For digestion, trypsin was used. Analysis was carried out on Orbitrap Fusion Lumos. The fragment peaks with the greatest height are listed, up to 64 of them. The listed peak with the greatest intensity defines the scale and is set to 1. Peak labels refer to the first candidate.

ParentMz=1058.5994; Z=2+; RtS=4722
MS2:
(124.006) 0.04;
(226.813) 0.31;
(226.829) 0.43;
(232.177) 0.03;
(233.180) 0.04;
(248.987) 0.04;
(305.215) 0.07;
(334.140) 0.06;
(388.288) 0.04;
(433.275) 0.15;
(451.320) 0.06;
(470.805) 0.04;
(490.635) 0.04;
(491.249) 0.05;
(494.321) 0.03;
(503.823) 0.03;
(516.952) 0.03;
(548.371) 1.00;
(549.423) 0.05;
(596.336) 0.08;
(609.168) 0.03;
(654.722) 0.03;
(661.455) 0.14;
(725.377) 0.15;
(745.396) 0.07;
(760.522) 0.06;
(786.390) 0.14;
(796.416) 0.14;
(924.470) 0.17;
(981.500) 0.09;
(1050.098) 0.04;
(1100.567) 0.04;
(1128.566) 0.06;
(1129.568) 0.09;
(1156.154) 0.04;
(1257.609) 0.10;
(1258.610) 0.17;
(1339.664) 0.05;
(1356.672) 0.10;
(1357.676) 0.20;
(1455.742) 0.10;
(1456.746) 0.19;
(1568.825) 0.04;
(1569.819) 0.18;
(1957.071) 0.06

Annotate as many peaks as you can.
451.320 (y1) | 548.371 (y2) | 661.455 (y3) | 760.522 (y4) | 433.275 (b1) | 596.336 (b2) | 725.377 (b3) | 796.416 (b4) | 924.470 (b5) | 981.500 (b6) | 1128.566 (b7) | 1257.609 (b8) | 1356.672 (b9) | 1455.742 (b10) | 1568.825 (b11) | 1339.664 (b9-NH3) | 1100.567 (a7) | 1050.098 (precursor-NH3²⁺) | 334.140 (int(GFE)) | 305.215 (tag ion)

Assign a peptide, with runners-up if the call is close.
[TMTpro]-QYEAQGFEVVIPK[TMTpro]
How sure: 0.99